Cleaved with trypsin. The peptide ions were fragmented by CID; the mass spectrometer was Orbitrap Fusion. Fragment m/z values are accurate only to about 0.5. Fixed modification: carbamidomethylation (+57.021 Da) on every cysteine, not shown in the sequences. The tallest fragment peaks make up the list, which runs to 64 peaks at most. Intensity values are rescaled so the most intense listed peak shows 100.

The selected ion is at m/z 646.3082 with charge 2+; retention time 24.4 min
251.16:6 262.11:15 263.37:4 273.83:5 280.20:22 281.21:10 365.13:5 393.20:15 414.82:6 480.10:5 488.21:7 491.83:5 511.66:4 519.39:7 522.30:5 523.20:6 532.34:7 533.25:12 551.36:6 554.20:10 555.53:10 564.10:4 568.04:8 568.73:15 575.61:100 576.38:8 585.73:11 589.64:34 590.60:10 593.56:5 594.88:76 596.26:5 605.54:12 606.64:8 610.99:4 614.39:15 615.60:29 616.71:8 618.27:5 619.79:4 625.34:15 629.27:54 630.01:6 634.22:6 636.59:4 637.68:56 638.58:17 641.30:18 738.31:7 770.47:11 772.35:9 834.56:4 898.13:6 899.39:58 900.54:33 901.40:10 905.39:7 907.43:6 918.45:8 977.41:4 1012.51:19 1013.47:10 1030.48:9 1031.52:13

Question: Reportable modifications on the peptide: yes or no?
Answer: The answer is no.

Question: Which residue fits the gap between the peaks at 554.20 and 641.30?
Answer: A residue mass of 87.03, that of serine (S), matches the observed gap of 87.10.

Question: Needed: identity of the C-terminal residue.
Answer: Arginine, symbol R.

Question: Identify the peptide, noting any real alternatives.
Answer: AAHIEESYESR
Estimated probability: 0.99

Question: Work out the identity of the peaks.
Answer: 262.11 = y2 or b3-18, 280.20 = b3, 393.20 = b4, 522.30 = b5, 554.20 = y4, 575.61 = y9^2, 637.68 = parent-18^2, 641.30 = y5, 738.31 = b7, 770.47 = y6, 899.39 = y7, 900.54 = y7 M+1, 1012.51 = y8, 1013.47 = y8 M+1, 1030.48 = b9